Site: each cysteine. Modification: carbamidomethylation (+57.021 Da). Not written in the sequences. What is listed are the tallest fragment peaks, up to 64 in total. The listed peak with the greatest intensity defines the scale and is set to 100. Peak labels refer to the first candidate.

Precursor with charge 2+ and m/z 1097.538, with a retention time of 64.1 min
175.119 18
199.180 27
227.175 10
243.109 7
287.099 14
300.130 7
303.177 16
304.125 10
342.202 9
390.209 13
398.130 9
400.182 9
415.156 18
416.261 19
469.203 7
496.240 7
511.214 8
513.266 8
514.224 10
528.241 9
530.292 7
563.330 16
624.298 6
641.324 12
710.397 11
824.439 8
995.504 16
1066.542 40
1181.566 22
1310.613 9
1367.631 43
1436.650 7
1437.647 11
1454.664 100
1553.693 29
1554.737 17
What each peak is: 175.12 [y1]; 303.18 [y2]; 416.26 [y3]; 563.33 [y4]; 710.40 [y5]; 824.44 [y6]; 995.50 [y8]; 1066.54 [y9]; 1181.57 [y10]; 1310.61 [y11]; 1367.63 [y12]; 1454.66 [y13]; 227.18 [b2]; 342.20 [b3]; 513.27 [b5]; 641.32 [b6]; 1436.65 [y13-H2O]; 1437.65 [y13-NH3]; 496.24 [b5-NH3]; 624.30 [b6-NH3]; 199.18 [a2]; 243.11 [NQ internal]; 287.10 [DGN internal]; 300.13 [GNQ internal]; 400.18 [IDGN internal]; 415.16 [DGNQ internal]
What it could be:
  IIDGNQVSGEDAGNNFFLQR [fairly confident]
Order not shown by the fragments: G4-N5, G13-N14

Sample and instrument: Species: Homo sapiens. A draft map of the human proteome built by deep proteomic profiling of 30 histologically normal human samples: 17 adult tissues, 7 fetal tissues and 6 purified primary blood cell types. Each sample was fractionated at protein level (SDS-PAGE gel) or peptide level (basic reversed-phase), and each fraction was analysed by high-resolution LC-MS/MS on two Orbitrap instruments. Recorded for this sample: clinical group: histologically normal; time: adult; material: B cells; extract: basic reversed-phase peptide fractionation; method: basic reversed-phase fractionation, LTQ Orbitrap Elite; fraction: 16. MS/MS fragmentation: HCD.